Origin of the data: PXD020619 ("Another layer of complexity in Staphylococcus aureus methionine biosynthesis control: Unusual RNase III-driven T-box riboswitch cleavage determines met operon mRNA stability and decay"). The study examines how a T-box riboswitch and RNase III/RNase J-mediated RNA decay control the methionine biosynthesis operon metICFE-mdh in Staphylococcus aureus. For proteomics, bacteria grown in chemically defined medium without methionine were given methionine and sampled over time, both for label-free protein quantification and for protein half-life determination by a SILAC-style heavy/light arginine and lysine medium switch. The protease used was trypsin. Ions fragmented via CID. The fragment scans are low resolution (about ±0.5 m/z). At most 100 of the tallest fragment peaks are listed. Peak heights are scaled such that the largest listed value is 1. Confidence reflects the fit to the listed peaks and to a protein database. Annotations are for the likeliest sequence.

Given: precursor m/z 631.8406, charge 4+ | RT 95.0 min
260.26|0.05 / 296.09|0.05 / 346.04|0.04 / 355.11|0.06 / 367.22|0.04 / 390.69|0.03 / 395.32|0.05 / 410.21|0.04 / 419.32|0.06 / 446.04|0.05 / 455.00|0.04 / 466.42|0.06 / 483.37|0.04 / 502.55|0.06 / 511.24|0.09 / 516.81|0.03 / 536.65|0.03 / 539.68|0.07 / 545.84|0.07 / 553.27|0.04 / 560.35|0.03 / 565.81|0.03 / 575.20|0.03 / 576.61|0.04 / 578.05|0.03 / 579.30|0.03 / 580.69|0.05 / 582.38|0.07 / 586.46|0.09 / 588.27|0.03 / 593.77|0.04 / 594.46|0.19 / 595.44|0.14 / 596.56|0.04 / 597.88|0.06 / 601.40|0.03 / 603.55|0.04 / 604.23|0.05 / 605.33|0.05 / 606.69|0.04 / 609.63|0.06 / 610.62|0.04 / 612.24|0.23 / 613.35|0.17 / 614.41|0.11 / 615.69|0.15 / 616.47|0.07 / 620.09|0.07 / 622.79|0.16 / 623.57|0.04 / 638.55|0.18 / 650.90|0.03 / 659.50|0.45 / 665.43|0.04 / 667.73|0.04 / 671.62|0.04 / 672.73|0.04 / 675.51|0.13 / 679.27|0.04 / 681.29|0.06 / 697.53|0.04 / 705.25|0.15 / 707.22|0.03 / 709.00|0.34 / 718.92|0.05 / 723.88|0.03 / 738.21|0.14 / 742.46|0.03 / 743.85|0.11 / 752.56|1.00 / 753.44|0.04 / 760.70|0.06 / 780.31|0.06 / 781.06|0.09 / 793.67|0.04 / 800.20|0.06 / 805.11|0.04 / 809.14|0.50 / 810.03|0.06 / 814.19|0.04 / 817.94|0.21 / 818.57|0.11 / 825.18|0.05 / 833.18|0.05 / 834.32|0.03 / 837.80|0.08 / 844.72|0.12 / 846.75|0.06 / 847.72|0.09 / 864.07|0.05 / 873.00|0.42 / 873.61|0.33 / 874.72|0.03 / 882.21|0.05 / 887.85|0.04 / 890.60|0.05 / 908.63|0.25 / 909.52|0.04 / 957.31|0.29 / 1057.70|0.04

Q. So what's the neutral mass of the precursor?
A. From (m/z − 1.00728) × 4 we get 2523.333 Da.

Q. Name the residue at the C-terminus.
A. K, that is, lysine.

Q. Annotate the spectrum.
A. 260.26 -> y2+ +IK; 615.69 -> y10++; 659.50 -> y11++ +S; 709.00 -> y12++ +V; 752.56 -> y13++ +S; 809.14 -> y14++ +L; 844.72 -> y15++ +A; 873.00 -> y16++ +G; 908.63 -> y17++ +A; 957.31 -> y18++ +P; 705.25 -> y20+++ +AE; 738.21 -> y21+++ +V; 612.24 -> b6+; 780.31 -> b8+ +PA; 511.24 -> b11++ +GAL

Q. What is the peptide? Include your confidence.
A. QAIVAEPAGALSVSALENYKDHIK (almost certain)

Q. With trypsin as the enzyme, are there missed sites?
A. 1 skipped, after K20.

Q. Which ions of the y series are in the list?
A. y2, y10, y11, y12, y13, y14, y15, y16, y17, y18, y20 and y21.

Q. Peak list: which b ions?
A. b6, b8 and b11.

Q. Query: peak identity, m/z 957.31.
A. The annotation at m/z 957.31 is y18++, which stands for the last 18 residues (PAGALSVSALENYKDHIK), charge 2+.